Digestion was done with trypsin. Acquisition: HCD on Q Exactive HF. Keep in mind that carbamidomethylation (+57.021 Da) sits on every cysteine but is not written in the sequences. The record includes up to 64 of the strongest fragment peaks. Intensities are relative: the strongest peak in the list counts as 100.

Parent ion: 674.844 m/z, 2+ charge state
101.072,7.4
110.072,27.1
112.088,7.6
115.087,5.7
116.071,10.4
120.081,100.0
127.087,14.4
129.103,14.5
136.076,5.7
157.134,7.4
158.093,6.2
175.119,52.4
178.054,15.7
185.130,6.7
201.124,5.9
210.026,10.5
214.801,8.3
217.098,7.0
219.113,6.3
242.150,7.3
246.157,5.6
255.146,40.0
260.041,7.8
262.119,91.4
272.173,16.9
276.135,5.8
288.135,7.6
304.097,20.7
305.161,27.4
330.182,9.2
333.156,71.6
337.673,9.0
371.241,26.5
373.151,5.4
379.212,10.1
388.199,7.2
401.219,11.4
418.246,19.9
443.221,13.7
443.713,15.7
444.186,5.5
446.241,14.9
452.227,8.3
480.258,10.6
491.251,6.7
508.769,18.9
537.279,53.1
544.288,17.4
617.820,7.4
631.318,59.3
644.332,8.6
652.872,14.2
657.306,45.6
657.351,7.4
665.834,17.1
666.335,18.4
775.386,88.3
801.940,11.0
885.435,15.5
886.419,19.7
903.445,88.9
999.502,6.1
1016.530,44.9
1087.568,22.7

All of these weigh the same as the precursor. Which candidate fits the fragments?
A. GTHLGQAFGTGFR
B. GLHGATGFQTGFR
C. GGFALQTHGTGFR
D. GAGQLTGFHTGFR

Option C: GGFALQTHGTGFR. Totals of matched b and y ions: 4 for A, 4 for B, 17 for C and 3 for D.

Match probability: 99%
Matched peaks: y1 = 175.119; y3 = 379.212; y4 = 480.258; y5 = 537.279; y6++ = 337.673; y7 = 775.386; y7++ = 388.199; y8 = 903.445; y8++ = 452.227; y9 = 1016.530; y9++ = 508.769; y10 = 1087.568; y10++ = 544.288; y11++ = 617.820; b3 = 262.119; b4 = 333.156; b5 = 446.241; y1-NH3 = 158.093; y2-NH3 = 305.161; y6-NH3 = 657.306; y8-H2O = 885.435; y8-NH3 = 886.419; y8-H2O++ = 443.221; y8-NH3++ = 443.713; y9-NH3 = 999.502; a5 = 418.246; precursor-H2O++ = 665.834; precursor-NH3++ = 666.335; AL-CO internal = 157.134; AL internal = 185.130; FA internal = 219.113; LQ internal = 242.150; GFA internal = 276.135; immonium Q = 101.072; immonium H = 110.072; immonium R-NH3 = 112.088; immonium F = 120.081